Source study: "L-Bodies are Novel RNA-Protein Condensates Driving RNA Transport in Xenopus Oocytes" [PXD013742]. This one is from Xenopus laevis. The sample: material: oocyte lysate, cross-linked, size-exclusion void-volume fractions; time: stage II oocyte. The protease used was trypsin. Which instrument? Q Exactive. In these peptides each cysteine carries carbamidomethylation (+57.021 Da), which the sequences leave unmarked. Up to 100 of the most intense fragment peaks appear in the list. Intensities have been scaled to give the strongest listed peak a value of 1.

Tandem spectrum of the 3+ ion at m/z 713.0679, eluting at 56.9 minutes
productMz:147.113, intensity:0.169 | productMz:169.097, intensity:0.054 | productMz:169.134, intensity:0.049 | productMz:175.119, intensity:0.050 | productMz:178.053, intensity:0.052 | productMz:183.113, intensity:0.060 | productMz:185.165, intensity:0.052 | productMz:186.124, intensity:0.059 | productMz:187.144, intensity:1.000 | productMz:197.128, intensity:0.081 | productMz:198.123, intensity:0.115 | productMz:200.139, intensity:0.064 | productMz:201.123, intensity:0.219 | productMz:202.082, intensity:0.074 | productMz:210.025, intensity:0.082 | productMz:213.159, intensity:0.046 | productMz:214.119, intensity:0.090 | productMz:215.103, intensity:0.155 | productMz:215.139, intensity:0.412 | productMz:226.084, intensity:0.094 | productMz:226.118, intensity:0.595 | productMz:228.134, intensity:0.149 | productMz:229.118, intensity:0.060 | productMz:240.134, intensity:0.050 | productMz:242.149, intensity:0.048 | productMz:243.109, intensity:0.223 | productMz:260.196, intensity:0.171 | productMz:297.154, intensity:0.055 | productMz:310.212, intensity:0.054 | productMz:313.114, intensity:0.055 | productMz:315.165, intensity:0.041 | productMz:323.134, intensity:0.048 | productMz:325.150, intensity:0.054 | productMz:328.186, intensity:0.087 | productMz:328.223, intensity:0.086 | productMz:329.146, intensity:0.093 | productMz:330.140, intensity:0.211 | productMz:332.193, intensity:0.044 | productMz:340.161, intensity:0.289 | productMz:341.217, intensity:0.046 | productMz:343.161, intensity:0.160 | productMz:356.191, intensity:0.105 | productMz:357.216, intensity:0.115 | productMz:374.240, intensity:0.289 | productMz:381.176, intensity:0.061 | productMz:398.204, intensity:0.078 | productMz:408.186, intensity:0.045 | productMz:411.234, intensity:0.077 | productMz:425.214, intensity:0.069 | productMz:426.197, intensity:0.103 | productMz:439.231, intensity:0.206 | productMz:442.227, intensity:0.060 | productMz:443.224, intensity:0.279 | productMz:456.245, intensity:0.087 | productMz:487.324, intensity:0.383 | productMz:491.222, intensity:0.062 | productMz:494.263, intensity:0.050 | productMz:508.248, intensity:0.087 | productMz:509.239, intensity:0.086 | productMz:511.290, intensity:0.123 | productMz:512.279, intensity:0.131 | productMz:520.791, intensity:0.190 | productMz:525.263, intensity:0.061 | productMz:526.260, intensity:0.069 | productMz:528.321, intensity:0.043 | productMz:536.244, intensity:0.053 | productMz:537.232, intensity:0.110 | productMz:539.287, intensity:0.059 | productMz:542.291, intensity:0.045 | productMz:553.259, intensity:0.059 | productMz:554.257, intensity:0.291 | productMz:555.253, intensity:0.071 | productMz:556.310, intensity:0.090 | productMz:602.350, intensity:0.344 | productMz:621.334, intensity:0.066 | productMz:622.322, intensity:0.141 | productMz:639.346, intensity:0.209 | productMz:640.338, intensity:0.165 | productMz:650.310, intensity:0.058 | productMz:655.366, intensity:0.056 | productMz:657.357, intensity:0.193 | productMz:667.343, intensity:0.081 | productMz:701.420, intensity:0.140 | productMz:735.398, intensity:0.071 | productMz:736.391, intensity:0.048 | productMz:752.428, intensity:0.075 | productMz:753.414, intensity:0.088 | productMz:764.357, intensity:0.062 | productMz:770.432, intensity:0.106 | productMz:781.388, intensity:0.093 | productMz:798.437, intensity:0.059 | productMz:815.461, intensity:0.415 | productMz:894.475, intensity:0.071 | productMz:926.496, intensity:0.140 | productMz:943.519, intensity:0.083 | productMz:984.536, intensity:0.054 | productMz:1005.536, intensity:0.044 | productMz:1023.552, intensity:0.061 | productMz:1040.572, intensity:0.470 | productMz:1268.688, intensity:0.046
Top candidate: TILSNQIVDIPQNVDINLK
Match confidence: 0.99
Calculated mass: 2136.1790 Da | Intensity explained: 75% | Observed mass: 2136.182 Da
Peak identities: a2 (187.144), internal-PQ (226.118), y9 (1040.572), y7 (815.461), b2 (215.139), y4 (487.324), y5 (602.350), internal-PQNVD (554.257), internal-PQN (340.161), y3 (374.240), internal-LSNQ (443.224), internal-NQ (243.109), internal-LS (201.123), internal-SNQ (330.140), b6-H2O (639.346), internal-PQNV (439.231), b6 (657.357), y9++ (520.791), y2 (260.196), y1 (147.113), internal-DIN (343.161), internal-VD (215.103), internal-IN (228.134), y6 (701.420), y8-NH3 (926.496), b5-H2O (511.290), internal-PQ-CO (198.123), y3-NH3 (357.216), internal-NQI (356.191), internal-NVD (329.146), internal-NV (214.119), b7-NH3 (753.414), internal-QIVD (456.245), internal-IVD (328.186), b3 (328.223), y8 (943.519), internal-PQNVDI (667.343), b2-H2O (197.128), b7-H2O (752.428), internal-SN (202.082), internal-IN-CO (200.139), y9-NH3 (1023.552), internal-DI (229.118), internal-NVDI (442.227), internal-LS-H2O (183.113), internal-NV-CO (186.124), y7-NH3 (798.437), internal-LSN-H2O (297.154), b9 (984.536), b3-H2O (310.212), internal-IV-CO (185.165), internal-QI (242.149), y11 (1268.688), internal-QIV (341.217), internal-IV (213.159), internal-LSN (315.165)